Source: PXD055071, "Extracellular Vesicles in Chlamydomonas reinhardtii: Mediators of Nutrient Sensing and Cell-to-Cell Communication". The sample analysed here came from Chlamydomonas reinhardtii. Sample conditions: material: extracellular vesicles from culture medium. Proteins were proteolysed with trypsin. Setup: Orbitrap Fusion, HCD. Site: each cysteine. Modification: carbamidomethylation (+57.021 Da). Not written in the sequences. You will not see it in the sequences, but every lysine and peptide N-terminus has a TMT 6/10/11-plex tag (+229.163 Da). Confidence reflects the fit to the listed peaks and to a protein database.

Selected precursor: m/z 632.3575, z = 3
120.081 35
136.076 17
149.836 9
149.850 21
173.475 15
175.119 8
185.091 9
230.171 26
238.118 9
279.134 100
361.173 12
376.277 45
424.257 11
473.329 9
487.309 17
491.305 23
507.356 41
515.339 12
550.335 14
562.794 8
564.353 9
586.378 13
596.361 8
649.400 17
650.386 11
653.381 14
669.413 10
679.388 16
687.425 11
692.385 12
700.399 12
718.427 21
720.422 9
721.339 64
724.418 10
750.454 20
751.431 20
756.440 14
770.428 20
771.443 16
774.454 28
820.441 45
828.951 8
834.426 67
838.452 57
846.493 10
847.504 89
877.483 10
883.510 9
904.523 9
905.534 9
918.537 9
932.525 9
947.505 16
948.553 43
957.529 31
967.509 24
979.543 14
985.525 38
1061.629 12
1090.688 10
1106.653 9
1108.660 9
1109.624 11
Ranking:
- SM[Oxidation]GEALITPTVIYVR (prob. 0.99)
Mods: oxidation on M2
Calculated mass: 1894.0437 Da
Precursor error: +3.7 ppm
Share of listed intensity explained: 33%
Protein match: Phosphoribosylformylglycinamidine cyclo-ligase (CHLRE_07g318750v5, A8I6R4)
Protein positions: 252-266
Neutral mass: 1894.051 Da
Peaks accounted for:
y7: 847.504
b6: 834.426
b5: 721.339
y8: 948.553
whole tag: 230.171
y6: 750.454
b6-CH4SO: 770.428
y5: 649.400
Imm-Y: 136.076
b7: 947.505
y12-NH3++: 679.388
y4: 550.335
y9: 1061.629
y7++: 424.257
b7-CH4SO: 883.510
y1: 175.119